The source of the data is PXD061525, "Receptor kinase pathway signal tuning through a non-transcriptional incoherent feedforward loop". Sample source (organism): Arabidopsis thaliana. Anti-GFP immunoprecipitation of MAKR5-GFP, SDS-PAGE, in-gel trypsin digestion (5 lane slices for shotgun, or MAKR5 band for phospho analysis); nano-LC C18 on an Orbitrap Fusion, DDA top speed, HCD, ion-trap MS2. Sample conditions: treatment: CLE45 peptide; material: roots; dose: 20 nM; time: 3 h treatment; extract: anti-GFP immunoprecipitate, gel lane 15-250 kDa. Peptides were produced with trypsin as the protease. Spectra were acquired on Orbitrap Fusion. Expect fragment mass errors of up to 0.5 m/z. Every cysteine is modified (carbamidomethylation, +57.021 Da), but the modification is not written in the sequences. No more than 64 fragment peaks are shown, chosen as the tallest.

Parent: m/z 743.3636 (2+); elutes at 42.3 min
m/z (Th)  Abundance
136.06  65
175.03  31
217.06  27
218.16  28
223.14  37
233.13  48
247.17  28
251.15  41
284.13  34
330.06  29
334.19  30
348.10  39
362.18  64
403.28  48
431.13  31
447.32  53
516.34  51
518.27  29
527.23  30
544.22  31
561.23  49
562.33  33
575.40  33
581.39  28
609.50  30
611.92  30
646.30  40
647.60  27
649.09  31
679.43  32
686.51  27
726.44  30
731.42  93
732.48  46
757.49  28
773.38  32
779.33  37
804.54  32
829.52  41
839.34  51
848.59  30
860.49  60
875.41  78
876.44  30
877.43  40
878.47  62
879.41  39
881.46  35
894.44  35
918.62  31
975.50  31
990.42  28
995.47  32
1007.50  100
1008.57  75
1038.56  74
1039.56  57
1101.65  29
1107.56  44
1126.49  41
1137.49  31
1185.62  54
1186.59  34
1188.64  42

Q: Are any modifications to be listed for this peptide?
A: No modifications to list.

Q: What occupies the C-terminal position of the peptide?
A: Residue: lysine (K).

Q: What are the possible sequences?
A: {"YSEVFEGINVNSK": "99%"}

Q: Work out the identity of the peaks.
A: 348.10 (y_3); 447.32 (y_4); 561.23 (y_5); 731.42 (y_7); 860.49 (y_8); 1007.50 (y_9); 251.15 (b_2); 233.13 (b_2-H2O); 362.18 (b_3-H2O); 223.14 (a_2); 732.48 (y_7 M+1); 1008.57 (y_9 M+1)

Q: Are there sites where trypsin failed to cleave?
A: Zero missed sites.